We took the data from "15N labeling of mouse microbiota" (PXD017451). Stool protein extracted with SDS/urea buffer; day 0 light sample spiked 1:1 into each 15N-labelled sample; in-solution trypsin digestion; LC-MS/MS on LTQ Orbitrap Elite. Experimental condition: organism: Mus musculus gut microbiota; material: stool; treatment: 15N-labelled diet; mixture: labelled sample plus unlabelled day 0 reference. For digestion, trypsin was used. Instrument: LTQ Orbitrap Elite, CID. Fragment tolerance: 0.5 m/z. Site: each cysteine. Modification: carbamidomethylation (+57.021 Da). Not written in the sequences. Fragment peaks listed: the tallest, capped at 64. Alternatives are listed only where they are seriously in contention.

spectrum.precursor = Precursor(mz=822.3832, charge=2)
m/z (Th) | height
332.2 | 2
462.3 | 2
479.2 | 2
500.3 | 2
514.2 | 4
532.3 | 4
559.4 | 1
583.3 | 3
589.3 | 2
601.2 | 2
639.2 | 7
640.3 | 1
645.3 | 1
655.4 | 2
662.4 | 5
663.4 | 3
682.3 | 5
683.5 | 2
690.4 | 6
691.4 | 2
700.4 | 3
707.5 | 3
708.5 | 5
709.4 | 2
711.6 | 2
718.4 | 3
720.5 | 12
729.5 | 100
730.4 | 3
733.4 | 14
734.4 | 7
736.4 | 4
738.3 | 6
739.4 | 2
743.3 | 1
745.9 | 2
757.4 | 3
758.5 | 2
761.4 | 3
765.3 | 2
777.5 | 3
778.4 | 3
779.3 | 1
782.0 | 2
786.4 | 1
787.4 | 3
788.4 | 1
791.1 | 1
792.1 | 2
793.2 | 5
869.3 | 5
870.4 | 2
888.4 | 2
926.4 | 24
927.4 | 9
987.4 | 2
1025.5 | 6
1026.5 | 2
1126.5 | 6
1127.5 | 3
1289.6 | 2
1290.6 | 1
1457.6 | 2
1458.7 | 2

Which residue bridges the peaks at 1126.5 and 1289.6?
The separation is 163.1, consistent with tyrosine (Y) at residue mass 163.1.

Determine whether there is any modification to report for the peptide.
Modifications to report: none.

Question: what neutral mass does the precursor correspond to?
Applying (m/z − 1.00728) × 2 yields 1642.752 Da.

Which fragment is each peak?
y5 (479.2), y6 +C (639.2), y7 +V (738.3), y8 +M (869.3), y9 +G (926.4), y10 +V (1025.5), y11 +T (1126.5), y12 +Y (1289.6), y14 +PA (1457.6), y14^2+ (729.5), b7 (718.4), y14-H2O^2+ (720.5), b7-H2O (700.4), b8-H2O (757.4), b9-H2O (888.4), b10-H2O (987.4), a7 (690.4), y6 13C (640.3), y7 13C (739.4), y8 13C (870.4), y9 13C (927.4), y10 13C (1026.5), y11 13C (1127.5), y12 13C (1290.6), y14 13C (1458.7)

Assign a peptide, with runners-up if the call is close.
SVPAYTVGMVCGSGMK
Conf.: secure
Competing matches: -